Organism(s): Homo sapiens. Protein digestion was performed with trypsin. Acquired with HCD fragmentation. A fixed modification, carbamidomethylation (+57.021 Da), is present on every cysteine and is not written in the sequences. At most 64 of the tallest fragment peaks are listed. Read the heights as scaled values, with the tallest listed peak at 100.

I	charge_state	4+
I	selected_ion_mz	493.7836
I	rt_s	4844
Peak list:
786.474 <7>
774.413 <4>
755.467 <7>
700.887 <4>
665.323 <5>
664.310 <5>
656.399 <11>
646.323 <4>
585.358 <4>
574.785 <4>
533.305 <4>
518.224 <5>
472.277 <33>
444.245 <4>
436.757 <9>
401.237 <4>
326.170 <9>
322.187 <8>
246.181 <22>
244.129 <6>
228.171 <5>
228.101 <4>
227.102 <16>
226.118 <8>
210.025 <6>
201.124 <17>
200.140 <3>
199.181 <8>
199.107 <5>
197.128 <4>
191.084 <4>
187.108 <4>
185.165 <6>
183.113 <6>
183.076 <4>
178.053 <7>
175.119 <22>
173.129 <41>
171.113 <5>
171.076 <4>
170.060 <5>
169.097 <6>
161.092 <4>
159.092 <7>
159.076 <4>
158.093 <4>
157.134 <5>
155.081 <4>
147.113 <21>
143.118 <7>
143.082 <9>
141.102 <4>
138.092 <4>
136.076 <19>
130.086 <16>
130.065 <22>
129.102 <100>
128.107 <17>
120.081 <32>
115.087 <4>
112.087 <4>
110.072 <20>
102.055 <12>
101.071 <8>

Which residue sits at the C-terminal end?
Lysine, i.e. K.

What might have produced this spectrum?
1) VTSGVKPASFDKVAIPEVK, probability 0.99

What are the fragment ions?
y1-H2O (129.10), a2 (173.13), y4 (472.28), imm. F (120.08), y2 (246.18), y1 (147.11), b2 (201.12), y1-NH3 (130.09), imm. E (102.06), y6 (656.40), int(PEV) (326.17), int(SGV-H2O) (226.12), y7 (755.47), b2-H2O (183.11), int(SGV) (244.13), y2-H2O (228.17), int(PASFD) (518.22), int(PASFDK) (646.32), y13++ (700.89), b16+++ (533.31), y5 (585.36), b5 (444.25)

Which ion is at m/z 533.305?
m/z 533.305, ion b16+++, the first 16 residues (VTSGVKPASFDKVAIP), charge 3+.

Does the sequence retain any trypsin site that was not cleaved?
The sequence shows 1: after K12.